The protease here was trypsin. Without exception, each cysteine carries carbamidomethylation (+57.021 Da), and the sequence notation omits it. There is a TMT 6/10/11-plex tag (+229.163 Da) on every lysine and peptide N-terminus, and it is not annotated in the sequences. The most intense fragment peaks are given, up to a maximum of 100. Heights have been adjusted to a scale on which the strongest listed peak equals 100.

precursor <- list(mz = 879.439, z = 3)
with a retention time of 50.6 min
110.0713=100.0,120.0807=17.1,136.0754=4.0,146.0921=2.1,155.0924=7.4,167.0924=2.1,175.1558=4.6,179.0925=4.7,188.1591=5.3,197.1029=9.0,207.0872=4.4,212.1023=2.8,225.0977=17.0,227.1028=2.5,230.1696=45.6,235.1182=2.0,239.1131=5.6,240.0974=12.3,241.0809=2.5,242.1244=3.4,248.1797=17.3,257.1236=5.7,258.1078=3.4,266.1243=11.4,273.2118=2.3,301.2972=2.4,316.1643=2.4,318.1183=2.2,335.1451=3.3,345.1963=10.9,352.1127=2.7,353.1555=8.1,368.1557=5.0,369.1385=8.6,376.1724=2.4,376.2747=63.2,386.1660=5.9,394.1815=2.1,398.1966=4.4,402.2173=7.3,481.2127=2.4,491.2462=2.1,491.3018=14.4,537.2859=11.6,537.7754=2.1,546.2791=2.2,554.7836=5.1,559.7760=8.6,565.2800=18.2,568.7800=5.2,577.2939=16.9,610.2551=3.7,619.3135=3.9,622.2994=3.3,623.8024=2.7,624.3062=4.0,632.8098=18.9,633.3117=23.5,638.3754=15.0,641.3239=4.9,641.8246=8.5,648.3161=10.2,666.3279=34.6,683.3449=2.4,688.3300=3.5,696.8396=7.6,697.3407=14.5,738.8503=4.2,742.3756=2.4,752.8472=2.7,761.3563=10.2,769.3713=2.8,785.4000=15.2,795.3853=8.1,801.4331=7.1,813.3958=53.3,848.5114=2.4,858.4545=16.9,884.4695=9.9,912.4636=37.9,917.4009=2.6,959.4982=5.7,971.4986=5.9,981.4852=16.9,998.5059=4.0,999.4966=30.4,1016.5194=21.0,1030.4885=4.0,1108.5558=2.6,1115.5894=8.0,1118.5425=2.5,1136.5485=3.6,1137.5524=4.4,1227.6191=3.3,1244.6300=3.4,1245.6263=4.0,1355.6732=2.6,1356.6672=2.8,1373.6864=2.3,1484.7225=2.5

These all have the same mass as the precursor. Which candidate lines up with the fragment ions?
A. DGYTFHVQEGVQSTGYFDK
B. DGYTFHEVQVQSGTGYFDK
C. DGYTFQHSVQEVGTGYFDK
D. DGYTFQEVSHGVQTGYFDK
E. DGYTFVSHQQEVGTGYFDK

It's E: DGYTFVSHQQEVGTGYFDK.

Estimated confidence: secure
Assignments: 376.2747: y_1, 491.3018: y_2, 638.3754: y_3, 801.4331: y_4, 858.4545: y_5, 959.4982: y_6, 1016.5194: y_7, 1115.5894: y_8, 1244.6300: y_9, 345.1963: b_1, 402.2173: b_2, 565.2800: b_3, 666.3279: b_4, 813.3958: b_5, 912.4636: b_6, 999.4966: b_7, 1136.5485: b_8, 568.7800: b_8++, 632.8098: b_9++, 696.8396: b_10++, 761.3563: b_11++, 998.5059: y_7-H2O, 1355.6732: y_10-NH3, 1137.5524: y_18-H2O++, 648.3161: b_4-H2O, 795.3853: b_5-H2O, 981.4852: b_7-H2O, 1118.5425: b_8-H2O, 559.7760: b_8-H2O++, 623.8024: b_9-H2O++, 688.3300: b_10-NH3++, 752.8472: b_11-NH3++, 537.2859: a_3, 785.4000: a_5, 884.4695: a_6, 971.4986: a_7, 1108.5558: a_8, 197.1029: int(SH-CO), 207.0872: int(SH-H2O), 225.0977: int(SH), 240.0974: int(QE-H2O), 257.1236: int(QQ), 258.1078: int(QE), 266.1243: int(HQ), 335.1451: int(SHQ-H2O), 353.1555: int(SHQ), 368.1557: int(QQE-H2O), 386.1660: int(QQE), 394.1815: int(HQQ), 481.2127: int(SHQQ), 110.0713: Imm-H, 120.0807: Imm-F, 136.0754: Imm-Y, 230.1696: tag ion, 624.3062: b_9-H2O++ M+1, 633.3117: b_9++ M+1, 1245.6263: y_9 M+1, 1356.6672: y_10-NH3 M+1